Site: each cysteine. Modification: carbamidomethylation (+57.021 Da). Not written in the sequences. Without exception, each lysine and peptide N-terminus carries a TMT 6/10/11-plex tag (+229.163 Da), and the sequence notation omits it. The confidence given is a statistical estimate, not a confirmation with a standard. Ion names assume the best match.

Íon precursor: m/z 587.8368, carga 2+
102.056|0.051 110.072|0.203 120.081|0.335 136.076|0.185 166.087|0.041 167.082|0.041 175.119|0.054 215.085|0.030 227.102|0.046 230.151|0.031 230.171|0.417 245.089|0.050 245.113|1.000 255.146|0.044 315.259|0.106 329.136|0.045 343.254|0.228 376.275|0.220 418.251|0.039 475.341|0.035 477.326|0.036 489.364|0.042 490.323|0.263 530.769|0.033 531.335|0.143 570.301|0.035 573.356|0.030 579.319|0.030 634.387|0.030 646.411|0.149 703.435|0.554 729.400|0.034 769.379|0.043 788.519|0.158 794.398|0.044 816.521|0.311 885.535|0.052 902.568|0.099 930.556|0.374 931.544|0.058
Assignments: immonium E = 102.056 | immonium F = 120.081 | y2-H2O = 227.102 | whole tag = 230.171 | y2 = 245.113 | a1 = 315.259 | b1 = 343.254 | b2 = 490.323 | precursor-NH3(2+) = 579.319 | b4 = 646.411 | b5 = 703.435 | a6 = 788.519 | b6 = 816.521 | a7 = 902.568 | b7 = 930.556
Call: IFVGGLNPE
Assignment confidence: 0.99
Alternatives: none in contention
Modified residues: only the fixed ones; Chemical formula: C52[13C]4H88N11[15N]O15; Calculated monoisotopic mass: 1173.6597 Da; Precursor error: -0.5 ppm; Matched intensity: 72%; Bond coverage: 6 of 8; Protein match: Heterogeneous nuclear ribonucleoprotein A/B (Hnrnpab, Q99020); Protein positions: 161-169; Taxon: Mus musculus; Stretches of unproven order: V3-G4, P8-E9

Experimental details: The specimen is from Mus musculus. Conditions of this sample: material: bone marrow myeloid progenitor cells (Lineage- Sca1- Kit+); genotypes mixed: control (Elp3 floxed) and Elp3-deficient (Elp3 floxed vav-iCre), 3 each. The sample was digested using trypsin. Mass spectrometer used: Q Exactive.